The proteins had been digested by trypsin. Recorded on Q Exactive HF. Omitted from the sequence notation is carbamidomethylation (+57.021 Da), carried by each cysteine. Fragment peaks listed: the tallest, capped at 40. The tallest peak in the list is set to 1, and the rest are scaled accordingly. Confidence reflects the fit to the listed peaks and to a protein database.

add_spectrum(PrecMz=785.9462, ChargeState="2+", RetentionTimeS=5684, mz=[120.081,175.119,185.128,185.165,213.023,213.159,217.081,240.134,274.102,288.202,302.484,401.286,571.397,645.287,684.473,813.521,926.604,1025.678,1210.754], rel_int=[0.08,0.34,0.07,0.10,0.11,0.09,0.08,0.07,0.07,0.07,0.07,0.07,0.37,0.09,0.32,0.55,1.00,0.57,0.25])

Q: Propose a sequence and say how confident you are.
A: TDGSGQVIEIGILLR
Confidence in the match: very high
Close rivals: none found

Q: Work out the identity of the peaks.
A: 175.119 y1; 185.165 VI-CO internal; 213.159 VI internal; 217.081 b2; 274.102 b3; 288.202 y2; 401.286 y3; 571.397 y5; 645.287 b7; 684.473 y6; 813.521 y7; 926.604 y8; 1025.678 y9; 1210.754 y11

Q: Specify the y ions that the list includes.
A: y1, y2, y3, y5, y6, y7, y8, y9 and y11.

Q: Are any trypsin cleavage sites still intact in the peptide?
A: None present.

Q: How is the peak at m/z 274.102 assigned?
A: m/z 274.102 corresponds to b3, i.e. the first 3 residues (TDG), charge 1+.

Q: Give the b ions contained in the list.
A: b2, b3 and b7.